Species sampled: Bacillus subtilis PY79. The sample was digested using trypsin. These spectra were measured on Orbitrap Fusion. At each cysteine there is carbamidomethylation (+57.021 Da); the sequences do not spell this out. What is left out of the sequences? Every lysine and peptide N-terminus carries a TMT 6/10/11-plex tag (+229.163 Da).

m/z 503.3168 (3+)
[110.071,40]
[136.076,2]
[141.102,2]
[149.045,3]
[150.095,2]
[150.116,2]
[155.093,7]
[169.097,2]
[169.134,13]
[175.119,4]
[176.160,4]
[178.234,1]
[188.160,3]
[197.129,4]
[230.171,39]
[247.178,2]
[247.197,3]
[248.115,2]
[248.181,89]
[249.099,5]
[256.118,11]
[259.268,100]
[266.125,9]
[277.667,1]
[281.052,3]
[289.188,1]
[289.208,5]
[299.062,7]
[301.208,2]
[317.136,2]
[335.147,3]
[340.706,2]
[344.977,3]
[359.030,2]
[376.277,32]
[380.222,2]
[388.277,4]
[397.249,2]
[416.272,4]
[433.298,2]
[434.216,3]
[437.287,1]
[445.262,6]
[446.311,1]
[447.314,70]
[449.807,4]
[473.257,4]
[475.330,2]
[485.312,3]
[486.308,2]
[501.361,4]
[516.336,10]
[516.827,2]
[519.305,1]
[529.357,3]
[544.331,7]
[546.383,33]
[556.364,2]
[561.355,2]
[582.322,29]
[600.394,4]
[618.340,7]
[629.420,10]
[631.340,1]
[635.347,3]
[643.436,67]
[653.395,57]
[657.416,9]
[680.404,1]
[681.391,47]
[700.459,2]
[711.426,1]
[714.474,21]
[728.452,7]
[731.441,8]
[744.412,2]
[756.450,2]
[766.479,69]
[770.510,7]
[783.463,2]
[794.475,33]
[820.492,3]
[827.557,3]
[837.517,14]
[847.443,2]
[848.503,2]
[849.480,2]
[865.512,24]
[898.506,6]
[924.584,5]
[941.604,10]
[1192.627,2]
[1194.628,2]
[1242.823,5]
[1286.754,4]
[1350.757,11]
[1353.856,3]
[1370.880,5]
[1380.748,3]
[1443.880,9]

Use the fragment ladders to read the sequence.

With m/z 503.3168 and charge 3+, the precursor has a neutral mass of 1506.929 Da.

y ladder from the C-terminus, baseline water + proton = 19.018:
y1 376.277: +357.259 = K(+229.16)
y2 447.314: +71.037 = A
y3 546.383: +99.069 = V
y4 643.436: +97.053 = P
y5 714.474: +71.038 = A
y6 827.557: +113.083 = L/I
MH+ minus the last y ion: 680.38 = residues left unassigned

The b ions, taken from the N-terminus, build up from a proton (1.007):
b 582.322: +581.315 = residues left unassigned
b 681.391: +99.069 = V
b 794.475: +113.084 = L/I
b 865.512: +71.037 = A

So far the sequence reads [581.315 Da]VLAPVAK, with masses in place of the unread parts. L = Leu or Ile.

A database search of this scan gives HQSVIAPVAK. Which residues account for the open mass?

[TMT6plex]-HQS accounts for the 581.315 gap (calc. 581.312).
Its calculated mass is 1506.929 Da, and the precursor gives 1506.929.

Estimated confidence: secure, 99%
Peaks accounted for: 110.07 = imm H, 230.17 = intact tag, 376.28 = y1, 447.31 = y2, 529.36 = y3-17, 546.38 = y3, 582.32 = b3, 643.44 = y4, 653.40 = a4, 681.39 = b4, 714.47 = y5, 766.48 = a5, 794.48 = b5, 827.56 = y6, 837.52 = a6, 865.51 = b6